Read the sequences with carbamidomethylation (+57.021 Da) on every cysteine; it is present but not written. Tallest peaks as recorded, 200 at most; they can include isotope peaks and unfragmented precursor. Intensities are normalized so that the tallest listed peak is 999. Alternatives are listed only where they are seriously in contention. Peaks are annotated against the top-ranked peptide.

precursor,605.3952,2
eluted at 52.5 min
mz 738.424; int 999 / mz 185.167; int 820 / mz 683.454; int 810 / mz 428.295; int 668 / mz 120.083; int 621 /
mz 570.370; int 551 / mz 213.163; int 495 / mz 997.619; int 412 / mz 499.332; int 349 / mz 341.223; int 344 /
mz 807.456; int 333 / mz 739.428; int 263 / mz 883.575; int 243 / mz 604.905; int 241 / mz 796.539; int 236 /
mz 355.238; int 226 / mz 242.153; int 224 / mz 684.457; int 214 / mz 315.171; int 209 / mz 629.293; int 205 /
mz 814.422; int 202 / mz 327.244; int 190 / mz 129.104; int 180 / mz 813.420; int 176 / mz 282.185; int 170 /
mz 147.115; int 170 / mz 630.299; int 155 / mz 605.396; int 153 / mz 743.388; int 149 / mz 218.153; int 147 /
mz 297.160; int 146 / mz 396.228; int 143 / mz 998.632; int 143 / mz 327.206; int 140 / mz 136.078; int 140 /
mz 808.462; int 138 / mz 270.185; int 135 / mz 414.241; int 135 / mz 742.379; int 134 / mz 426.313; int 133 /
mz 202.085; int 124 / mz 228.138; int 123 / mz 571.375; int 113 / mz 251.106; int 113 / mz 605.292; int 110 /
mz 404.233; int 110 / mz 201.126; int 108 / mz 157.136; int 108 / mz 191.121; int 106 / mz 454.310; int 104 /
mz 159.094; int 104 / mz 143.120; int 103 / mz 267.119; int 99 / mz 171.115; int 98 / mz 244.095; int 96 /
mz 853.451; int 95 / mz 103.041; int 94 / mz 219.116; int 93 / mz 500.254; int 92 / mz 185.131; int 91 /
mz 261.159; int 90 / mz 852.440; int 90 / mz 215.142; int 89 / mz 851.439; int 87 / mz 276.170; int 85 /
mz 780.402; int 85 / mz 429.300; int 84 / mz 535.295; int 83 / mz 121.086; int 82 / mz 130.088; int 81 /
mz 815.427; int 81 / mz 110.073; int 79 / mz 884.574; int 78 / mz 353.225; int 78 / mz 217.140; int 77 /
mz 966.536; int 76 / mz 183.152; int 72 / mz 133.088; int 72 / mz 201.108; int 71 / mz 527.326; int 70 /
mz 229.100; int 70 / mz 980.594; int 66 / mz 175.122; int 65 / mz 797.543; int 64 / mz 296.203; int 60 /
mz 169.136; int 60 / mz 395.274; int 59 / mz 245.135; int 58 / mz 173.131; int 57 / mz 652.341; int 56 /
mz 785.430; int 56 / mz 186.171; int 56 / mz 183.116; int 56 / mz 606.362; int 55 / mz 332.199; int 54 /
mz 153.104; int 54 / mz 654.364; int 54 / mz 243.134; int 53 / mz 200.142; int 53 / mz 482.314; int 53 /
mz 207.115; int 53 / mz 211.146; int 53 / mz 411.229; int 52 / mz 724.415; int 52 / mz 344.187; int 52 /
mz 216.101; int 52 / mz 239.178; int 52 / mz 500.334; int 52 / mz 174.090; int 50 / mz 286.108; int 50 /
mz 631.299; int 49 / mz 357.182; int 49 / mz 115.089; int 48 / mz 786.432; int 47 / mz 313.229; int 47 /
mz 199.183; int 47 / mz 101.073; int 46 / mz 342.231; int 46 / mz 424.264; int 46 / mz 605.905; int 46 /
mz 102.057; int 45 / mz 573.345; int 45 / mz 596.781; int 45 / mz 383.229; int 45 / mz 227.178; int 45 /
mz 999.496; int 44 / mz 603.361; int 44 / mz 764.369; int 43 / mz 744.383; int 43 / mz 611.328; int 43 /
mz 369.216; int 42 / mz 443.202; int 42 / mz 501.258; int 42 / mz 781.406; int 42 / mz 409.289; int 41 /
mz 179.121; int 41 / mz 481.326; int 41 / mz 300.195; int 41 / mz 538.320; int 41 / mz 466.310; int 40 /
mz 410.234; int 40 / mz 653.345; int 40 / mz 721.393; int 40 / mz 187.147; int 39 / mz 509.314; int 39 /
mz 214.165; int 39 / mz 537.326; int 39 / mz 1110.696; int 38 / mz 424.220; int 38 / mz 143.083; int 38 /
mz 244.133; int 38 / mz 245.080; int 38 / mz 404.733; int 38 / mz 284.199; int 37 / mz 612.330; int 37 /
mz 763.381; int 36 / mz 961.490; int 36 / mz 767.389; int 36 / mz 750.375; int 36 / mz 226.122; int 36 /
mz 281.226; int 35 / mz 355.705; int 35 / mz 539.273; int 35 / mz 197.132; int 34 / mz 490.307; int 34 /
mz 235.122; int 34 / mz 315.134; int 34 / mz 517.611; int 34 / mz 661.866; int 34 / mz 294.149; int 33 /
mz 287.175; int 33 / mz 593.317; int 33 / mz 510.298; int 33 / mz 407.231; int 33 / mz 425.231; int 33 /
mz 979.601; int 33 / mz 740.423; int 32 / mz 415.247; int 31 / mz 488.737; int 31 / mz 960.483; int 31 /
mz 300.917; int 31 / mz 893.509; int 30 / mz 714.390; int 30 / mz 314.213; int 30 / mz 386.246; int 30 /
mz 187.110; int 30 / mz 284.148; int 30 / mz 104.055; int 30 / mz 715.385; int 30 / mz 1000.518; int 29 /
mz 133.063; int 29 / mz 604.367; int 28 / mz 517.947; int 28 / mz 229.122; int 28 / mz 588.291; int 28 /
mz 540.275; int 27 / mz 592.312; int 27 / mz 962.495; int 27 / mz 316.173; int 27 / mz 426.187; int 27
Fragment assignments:
  147.115 y1 +K
  218.153 y2 +A
  428.295 y4 +PI
  499.332 y5 +A
  570.370 y6 +A
  683.454 y7 +L
  342.231 y7²⁺
  796.539 y8 +L
  883.575 y9 +S
  997.619 y10 +N
  1110.696 y11 +L
  213.163 b2 +VL
  327.206 b3 +N
  414.241 b4 +S
  527.326 b5 +L
  129.104 y1-H2O
  130.088 y1-NH3
  200.142 y2-H2O
  201.126 y2-NH3
  313.229 y3-H2O
  314.213 y3-NH3
  979.601 y10-H2O
  980.594 y10-NH3
  490.307 y10-H2O²⁺
  396.228 b4-H2O
  509.314 b5-H2O
  510.298 b5-NH3
  185.167 a2
  386.246 a4
  282.185 internal API
  297.160 internal LNS-H2O
  315.171 internal LNS
  353.225 internal LAAP
  186.171 a2 iso1
  214.165 b2 iso1
  316.173 internal LNS iso1
  415.247 b4 iso1
  429.300 y4 iso1
  500.334 y5 iso1
  571.375 y6 iso1
  684.457 y7 iso1
  797.543 y8 iso1
  884.574 y9 iso1
Likeliest peptide: VLNSLLAAPIAK
How sure: strong
Error: +22.0 ppm
Share of listed intensity explained: 37%
Cleavages seen: 10 of 11
Source protein: Bacterial membrane protein YfhO (CKN69_12305, A0A7Z8G383)
Observed mass: 1208.776 Da
Order taken from the database: P9-I10

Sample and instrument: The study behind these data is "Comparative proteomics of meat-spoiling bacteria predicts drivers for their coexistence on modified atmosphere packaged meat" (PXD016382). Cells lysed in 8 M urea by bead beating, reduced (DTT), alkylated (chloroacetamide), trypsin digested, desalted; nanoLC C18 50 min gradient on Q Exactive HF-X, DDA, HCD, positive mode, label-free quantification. Experimental condition: material: bacterial cells; medium: meat simulation medium; time: exponential growth phase. enzyme=trypsin. How were the spectra acquired? On Q Exactive HF-X, using HCD.